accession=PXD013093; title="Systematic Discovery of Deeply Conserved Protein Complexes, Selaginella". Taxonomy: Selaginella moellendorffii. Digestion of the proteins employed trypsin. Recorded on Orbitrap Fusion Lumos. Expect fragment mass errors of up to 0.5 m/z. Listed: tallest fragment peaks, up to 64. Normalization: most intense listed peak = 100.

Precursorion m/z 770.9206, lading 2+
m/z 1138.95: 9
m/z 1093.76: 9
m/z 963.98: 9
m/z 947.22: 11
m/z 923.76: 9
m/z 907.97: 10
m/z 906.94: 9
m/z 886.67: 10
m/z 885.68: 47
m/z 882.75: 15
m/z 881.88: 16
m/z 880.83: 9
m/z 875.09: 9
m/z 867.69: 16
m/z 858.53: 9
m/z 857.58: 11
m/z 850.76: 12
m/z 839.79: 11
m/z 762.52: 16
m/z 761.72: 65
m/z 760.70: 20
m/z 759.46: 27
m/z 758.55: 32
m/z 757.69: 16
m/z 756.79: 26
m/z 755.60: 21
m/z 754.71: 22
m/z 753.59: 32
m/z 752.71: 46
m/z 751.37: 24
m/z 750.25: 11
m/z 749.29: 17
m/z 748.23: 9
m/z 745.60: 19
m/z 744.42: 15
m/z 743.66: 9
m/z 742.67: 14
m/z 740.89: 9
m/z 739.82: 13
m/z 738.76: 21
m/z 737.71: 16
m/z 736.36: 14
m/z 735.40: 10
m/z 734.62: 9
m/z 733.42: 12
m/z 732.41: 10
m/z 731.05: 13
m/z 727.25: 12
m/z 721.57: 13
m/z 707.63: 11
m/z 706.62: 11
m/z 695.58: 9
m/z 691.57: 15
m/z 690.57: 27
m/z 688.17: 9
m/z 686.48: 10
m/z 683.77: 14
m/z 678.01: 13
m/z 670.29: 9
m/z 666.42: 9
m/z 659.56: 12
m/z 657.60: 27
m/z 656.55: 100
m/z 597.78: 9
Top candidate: LSSQDQLLPGVIDR (low, 60%)
Observed mass: 1539.827 Da
What each peak is: 656.55 [y6], 761.72 [precursor-H2O 2+], 885.68 [b8], 657.60 [y6 13C], 867.69 [b8-H2O], 659.56 [b6], 886.67 [b8 13C]